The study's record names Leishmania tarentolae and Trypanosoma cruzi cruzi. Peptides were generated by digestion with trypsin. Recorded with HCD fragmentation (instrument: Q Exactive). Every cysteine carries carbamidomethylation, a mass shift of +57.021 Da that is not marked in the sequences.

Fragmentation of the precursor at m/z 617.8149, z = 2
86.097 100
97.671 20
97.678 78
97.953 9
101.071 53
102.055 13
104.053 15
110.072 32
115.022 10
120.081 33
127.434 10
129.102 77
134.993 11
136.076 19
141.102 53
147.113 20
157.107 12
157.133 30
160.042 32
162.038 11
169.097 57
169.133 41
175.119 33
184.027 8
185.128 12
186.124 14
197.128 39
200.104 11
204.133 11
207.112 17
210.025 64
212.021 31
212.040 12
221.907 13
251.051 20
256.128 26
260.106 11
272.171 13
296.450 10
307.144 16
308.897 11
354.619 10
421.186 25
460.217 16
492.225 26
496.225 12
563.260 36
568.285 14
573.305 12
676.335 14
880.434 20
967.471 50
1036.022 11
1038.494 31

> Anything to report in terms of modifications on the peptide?
No, nothing to report.

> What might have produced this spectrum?
VPASGFIAANCK
Confidence: confident, 99%

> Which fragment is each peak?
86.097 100 immonium L/I
97.671 20 none
97.678 78 none
97.953 9 none
101.071 53 none
102.055 13 none
104.053 15 none
110.072 32 none
115.022 10 none
120.081 33 immonium F
127.434 10 none
129.102 77 y1-H2O
134.993 11 none
136.076 19 none
141.102 53 none
147.113 20 y1
157.107 12 none
157.133 30 none
160.042 32 none
162.038 11 none
169.097 57 none
169.133 41 a2
175.119 33 none
184.027 8 none
185.128 12 none
186.124 14 none
197.128 39 b2
200.104 11 none
204.133 11 none
207.112 17 none
210.025 64 none
212.021 31 none
212.040 12 none
221.907 13 none
251.051 20 none
256.128 26 int(PAS)
260.106 11 none
272.171 13 none
296.450 10 none
307.144 16 y2
308.897 11 none
354.619 10 none
421.186 25 y3
460.217 16 int(PASGF)
492.225 26 y4
496.225 12 none
563.260 36 y5
568.285 14 y11 2+
573.305 12 int(PASGFI)
676.335 14 y6
880.434 20 y8
967.471 50 y9
1036.022 11 none
1038.494 31 y10